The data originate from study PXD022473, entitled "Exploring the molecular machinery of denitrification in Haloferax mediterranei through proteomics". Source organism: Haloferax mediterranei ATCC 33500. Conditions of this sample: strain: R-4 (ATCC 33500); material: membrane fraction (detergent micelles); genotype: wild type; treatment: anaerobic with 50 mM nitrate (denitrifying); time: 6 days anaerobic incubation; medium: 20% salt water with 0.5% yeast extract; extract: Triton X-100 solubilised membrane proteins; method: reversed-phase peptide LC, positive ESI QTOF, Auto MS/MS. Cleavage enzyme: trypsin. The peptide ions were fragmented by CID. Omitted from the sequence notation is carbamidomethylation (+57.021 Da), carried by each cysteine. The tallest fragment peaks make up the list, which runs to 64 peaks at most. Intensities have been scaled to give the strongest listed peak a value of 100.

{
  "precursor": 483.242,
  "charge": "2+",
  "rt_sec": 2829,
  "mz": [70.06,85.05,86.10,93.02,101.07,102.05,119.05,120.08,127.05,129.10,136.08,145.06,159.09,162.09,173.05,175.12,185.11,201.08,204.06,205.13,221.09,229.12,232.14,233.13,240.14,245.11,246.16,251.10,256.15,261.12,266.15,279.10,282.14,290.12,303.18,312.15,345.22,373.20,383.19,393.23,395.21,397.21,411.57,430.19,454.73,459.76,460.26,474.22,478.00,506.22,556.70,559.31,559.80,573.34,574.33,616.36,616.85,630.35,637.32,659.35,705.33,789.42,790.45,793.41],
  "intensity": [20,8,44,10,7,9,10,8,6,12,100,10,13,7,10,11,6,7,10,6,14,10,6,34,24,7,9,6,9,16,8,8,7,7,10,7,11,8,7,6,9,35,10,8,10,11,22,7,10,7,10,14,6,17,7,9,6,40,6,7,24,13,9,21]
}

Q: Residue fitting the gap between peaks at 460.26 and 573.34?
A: The observed gap, 113.08, agrees with the residue mass of leucine or isoleucine (L/I), 113.08.

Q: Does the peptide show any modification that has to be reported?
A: No, there is none to report.

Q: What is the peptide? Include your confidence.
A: GDYGLDLGR
Reliability: near certain, 99%
Close rivals: n/a

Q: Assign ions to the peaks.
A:
* 136.08 = imm(Y)
* 86.10 = imm(L/I)
* 630.35 = y6+
* 397.21 = y7++
* 460.26 = y4+
* 793.41 = y7+
* 573.34 = y5+
* 221.09 = internal-YG
* 345.22 = y3+
* 175.12 = y1+
* 454.73 = y8++
* 173.05 = b2+
* 145.06 = a2+
* 279.10 = internal-DY
* 506.22 = b5+
* 474.22 = p-H2O++
* 232.14 = y2+